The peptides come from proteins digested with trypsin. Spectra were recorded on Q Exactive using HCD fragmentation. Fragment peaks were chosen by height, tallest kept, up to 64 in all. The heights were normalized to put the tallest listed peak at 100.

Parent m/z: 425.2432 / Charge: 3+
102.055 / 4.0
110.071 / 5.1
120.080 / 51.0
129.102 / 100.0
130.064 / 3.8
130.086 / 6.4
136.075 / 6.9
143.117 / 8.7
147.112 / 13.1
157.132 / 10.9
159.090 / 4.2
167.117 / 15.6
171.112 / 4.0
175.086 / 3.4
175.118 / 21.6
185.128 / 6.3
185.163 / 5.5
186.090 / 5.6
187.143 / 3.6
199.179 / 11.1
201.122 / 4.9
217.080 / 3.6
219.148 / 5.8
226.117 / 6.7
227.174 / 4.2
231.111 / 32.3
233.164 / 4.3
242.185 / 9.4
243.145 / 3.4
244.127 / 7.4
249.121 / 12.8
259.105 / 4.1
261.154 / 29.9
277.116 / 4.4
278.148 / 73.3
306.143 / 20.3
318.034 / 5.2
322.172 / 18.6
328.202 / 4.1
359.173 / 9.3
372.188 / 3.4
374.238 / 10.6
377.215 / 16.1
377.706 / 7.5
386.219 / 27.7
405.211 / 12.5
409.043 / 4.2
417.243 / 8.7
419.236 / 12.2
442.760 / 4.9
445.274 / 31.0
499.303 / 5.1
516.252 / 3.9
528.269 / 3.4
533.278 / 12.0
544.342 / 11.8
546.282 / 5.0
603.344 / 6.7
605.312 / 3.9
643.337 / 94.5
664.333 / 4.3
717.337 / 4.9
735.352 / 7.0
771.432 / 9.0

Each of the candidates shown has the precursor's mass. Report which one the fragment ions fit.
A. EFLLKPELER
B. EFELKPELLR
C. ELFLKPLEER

A fits best. Matched b and y ion counts: 10 for A, 3 for B and 7 for C.

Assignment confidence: 0.99
Fragment ions: y1 = 175.118 | y3 = 417.243 | y4 = 546.282 | y5 = 643.337 | y5^2+ = 322.172 | y6 = 771.432 | y6^2+ = 386.219 | y7^2+ = 442.760 | y8^2+ = 499.303 | b2 = 277.116 | y4-18 = 528.269 | y6-18^2+ = 377.215 | y6-17^2+ = 377.706 | b2-18 = 259.105 | b3-18 = 372.188 | a1 = 102.055 | a2 = 249.121 | parent-18^3+ = 419.236 | Imm-F = 120.080